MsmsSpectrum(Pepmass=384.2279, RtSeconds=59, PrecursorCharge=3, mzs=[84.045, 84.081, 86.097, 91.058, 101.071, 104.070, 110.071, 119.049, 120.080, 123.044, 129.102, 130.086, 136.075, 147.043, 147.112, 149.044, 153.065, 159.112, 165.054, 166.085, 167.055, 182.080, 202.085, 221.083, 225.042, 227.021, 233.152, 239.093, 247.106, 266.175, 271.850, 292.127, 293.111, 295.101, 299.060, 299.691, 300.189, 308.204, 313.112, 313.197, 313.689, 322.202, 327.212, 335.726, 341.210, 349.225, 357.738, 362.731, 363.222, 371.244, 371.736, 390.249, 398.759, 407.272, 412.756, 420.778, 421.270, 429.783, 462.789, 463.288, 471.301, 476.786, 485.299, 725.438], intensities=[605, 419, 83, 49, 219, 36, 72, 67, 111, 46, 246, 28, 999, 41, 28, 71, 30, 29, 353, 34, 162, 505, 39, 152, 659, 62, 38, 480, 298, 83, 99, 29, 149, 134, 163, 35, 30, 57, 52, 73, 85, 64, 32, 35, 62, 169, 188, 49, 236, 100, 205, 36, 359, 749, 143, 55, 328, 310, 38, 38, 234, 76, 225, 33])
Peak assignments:
182.080  y1+ +Y
322.202  b5++
371.736  b6++ +V
421.270  b7++ +V
485.299  b8++ +Q
292.127  y2-H2O+
293.111  y2-NH3+
313.197  b5-H2O++
313.689  b5-NH3++
725.438  b6-NH3+
362.731  b6-H2O++
363.222  b6-NH3++
412.756  b7-NH3++
476.786  b8-NH3++
300.189  internal TVV
84.045  imm Q-NH3
84.081  imm K-NH3
101.071  imm Q
136.075  imm Y
Assignment: KTRRTVVQY - very strong
Modified residues: none
Precursor error: +0.0 ppm
Matched intensity: 42%
Bond coverage: 4 of 8
Protein match: Low-density lipoprotein receptor-related protein 2 (LRP2, P98164)
Location: 816-824
Organism: Homo sapiens
Order not shown by the fragments: K1-T5

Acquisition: Sample source (organism): Homo sapiens. The sample: material: kidney tumour tissue; clinical group: renal cell carcinoma; extract: HLA class I immunopeptides (W6/32 immunoprecipitation); fraction: 11. The peptides were not produced by a protease digestion step. MS used: Q Exactive HF.